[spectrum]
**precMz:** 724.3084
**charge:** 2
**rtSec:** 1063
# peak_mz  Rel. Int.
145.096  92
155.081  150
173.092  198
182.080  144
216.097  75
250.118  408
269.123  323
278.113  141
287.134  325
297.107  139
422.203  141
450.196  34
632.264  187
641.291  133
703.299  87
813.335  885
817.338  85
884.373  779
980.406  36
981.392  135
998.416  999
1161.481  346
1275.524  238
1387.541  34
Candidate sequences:
1) ATNYNAGDRSTDY (prob. 0.99)
Precursor error: +0.8 ppm
Bonds covered: 8 of 12
Observed mass: 1446.602 Da
Cleavage: one end was not made by the enzyme
Peak identities:
a2+: 145.096
b2-H2O+: 155.081
b2+: 173.092
y1+: 182.080
int(TN): 216.097
int(NY-CO): 250.118
b3-H2O+: 269.123
int(NY): 278.113
b3+: 287.134
y2+: 297.107
a4+: 422.203
b4+: 450.196
y5+: 641.291
y7+: 813.335
y8+: 884.373
y9-H2O+: 980.406
y9-NH3+: 981.392
y9+: 998.416
y10+: 1161.481
y11+: 1275.524

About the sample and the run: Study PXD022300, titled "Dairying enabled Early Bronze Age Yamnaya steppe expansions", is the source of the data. Experimental condition: organism: Homo sapiens; material: dental calculus (ancient). Proteins were digested with trypsin. Data were collected on Q Exactive HF.